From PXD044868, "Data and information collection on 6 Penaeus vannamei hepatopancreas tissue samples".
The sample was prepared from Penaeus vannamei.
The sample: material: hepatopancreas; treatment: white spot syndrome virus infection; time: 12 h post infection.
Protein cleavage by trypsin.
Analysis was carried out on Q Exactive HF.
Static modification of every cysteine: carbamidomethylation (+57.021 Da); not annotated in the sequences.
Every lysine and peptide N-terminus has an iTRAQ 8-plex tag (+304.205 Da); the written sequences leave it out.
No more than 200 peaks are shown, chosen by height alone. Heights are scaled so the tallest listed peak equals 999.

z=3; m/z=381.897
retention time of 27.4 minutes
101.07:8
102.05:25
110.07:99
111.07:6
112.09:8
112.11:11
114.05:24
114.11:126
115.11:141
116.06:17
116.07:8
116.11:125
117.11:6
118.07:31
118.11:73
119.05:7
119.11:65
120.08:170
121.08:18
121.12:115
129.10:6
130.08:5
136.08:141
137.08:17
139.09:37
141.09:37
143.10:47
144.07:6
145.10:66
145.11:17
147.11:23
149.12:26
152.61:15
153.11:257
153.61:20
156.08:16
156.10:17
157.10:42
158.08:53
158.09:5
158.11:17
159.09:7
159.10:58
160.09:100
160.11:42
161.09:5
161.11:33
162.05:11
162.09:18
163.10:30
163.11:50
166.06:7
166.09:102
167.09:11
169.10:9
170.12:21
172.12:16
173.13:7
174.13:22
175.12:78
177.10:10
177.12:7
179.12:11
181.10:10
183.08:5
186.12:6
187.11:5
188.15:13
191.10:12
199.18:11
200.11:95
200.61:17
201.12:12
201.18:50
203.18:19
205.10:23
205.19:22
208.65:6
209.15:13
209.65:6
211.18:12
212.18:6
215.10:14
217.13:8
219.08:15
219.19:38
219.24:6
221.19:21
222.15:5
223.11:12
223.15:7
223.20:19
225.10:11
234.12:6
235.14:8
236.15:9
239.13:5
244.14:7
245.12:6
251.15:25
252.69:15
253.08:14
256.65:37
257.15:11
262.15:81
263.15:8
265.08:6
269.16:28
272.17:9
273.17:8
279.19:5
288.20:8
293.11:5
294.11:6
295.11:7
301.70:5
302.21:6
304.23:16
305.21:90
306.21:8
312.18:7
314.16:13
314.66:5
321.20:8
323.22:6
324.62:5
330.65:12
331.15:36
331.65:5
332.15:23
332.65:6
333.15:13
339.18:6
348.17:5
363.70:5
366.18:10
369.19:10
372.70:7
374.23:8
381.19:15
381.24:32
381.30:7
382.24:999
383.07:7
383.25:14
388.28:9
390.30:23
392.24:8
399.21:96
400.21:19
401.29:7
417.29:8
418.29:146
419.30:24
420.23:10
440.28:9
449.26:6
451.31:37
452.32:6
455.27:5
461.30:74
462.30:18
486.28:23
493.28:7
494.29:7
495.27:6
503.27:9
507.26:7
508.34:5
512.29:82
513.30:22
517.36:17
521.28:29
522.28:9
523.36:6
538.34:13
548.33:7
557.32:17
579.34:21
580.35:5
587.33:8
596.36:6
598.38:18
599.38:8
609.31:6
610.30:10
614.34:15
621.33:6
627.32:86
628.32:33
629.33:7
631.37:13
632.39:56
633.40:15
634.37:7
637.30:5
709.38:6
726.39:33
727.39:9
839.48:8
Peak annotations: {"175.12": "y(1) +R", "262.15": "y(2) +S", "399.21": "y(3) +H", "200.11": "y(3) 2+", "512.29": "y(4) +L", "256.65": "y(4) 2+", "627.32": "y(5) +D", "314.16": "y(5) 2+", "726.39": "y(6) +V", "363.70": "y(6) 2+", "418.29": "b(1) +I", "517.36": "b(2) +V", "632.39": "b(3) +D", "158.09": "y(1)-NH3", "244.14": "y(2)-H2O", "245.12": "y(2)-NH3", "191.10": "y(3)-H2O 2+", "495.27": "y(4)-NH3", "609.31": "y(5)-H2O", "610.30": "y(5)-NH3", "390.30": "a(1)", "366.18": "internal DLH", "110.07": "imm(H)", "112.09": "imm(R-NH3)", "114.11": "reporter", "115.11": "reporter", "116.11": "reporter", "117.11": "reporter", "118.11": "reporter", "119.11": "reporter", "121.12": "reporter", "111.07": "imm(H) iso1", "200.61": "y(3) 2+ iso1", "257.15": "y(4) 2+ iso1", "263.15": "y(2) iso1", "314.66": "y(5) 2+ iso1", "400.21": "y(3) iso1", "419.30": "b(1) iso1", "513.30": "y(4) iso1", "628.32": "y(5) iso1", "727.39": "y(6) iso1"}
Proposed sequence: IVDLHSR, almost certain
Modified residues: only the fixed ones; Theoretical neutral mass: 1142.6715 Da; Explained intensity: 31%; Backbone bonds with an ion: 6 of 6; Organism: Penaeus vannamei; Residues whose order the peaks leave open: none